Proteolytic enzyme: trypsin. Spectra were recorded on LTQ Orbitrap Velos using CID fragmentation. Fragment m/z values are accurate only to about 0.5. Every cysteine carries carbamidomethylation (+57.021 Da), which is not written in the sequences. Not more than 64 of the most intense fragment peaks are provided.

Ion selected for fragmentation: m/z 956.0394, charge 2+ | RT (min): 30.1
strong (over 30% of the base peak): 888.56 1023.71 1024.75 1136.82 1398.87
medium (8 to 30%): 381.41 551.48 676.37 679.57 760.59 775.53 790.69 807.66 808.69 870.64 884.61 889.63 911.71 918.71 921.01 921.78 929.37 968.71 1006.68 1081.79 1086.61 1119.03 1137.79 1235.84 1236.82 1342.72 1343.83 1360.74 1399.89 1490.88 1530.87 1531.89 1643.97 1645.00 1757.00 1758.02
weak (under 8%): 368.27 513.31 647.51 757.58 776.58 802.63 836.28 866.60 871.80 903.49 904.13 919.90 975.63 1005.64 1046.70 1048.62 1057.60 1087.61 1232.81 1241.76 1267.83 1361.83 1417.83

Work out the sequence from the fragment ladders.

Since the precursor at m/z 956.0394 has charge 2+, its neutral mass is 1910.064 Da.

y series | from C-terminus | start H2O + H+ (19.018):
y(n) 381.41: +362.39 = an open gap
y(n) 551.48: +170.07 = possibly A + V, or G + L/I (order not shown)
y(n) 679.57: +128.09 = K/Q
y(n) 807.66: +128.09 = K/Q
y(n) 1023.71: +216.05 = possibly D + T, or E + S (order not shown)
y(n) 1136.82: +113.11 = L/I
y(n) 1235.84: +99.02 = V
y(n) 1398.87: +163.03 = Y
Step from the last y ion to MH+: 512.20 = an open gap

b series (read from the N-terminus; start 1.007, a proton):
b(n) 513.31: +512.30 = an open gap
b(n) 676.37: +163.06 = Y
b(n) 775.53: +99.16 = V
b(n) 888.56: +113.03 = L/I
b(n) 975.63: +87.07 = S
b(n) 1232.81: +257.18 = possibly A + W, or C(+57.02) + P, or E + K/Q, or R + T (order not shown)
b(n) 1360.74: +127.93 = K/Q
b(n) 1417.83: +57.09 = G
b(n) 1530.87: +113.04 = L/I
b(n) 1643.97: +113.10 = L/I
b(n) 1757.00: +113.03 = L/I
How far from the last b ion to MH+ minus water? 136.06 = an open gap

b 975.63 plus y 807.66 differs from the neutral mass plus two protons by 128.79 = E

Result: [512.30]YVLSE(K/Q)(K/Q)GLLL[136.06], incomplete where a mass is shown. L stands for leucine or isoleucine, which have the same mass.

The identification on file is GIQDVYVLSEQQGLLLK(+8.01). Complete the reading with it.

GIQDV weighs 512.259, for the gap of 512.30.
K(+8.01) weighs 136.109, for the gap of 136.06.
Its calculated mass is 1910.060 Da, and the precursor gives 1910.064.

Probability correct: 0.99
Fragment assignments: 381.41 y3, 513.31 b5, 551.48 y5, 676.37 b6, 679.57 y6, 757.58 b7-H2O, 775.53 b7, 776.58 b7 isotope, 807.66 y7, 808.69 y7 isotope, 870.64 b8-H2O, 871.80 b8-H2O isotope, 888.56 b8, 889.63 b8 isotope, 918.71 y16-H2O++ or y8-H2O, 975.63 b9, 1005.64 y9-H2O, 1006.68 y9-NH3, 1023.71 y9, 1024.75 y9 isotope, 1086.61 b10-H2O, 1136.82 y10, 1137.79 y10 isotope, 1232.81 b11, 1235.84 y11, 1236.82 y11 isotope, 1342.72 b12-H2O, 1343.83 b12-H2O isotope, 1360.74 b12, 1361.83 b12 isotope, 1398.87 y12, 1399.89 y12 isotope, 1417.83 b13, 1530.87 b14, 1531.89 b14 isotope, 1643.97 b15, 1645.00 b15 isotope, 1757.00 b16, 1758.02 b16 isotope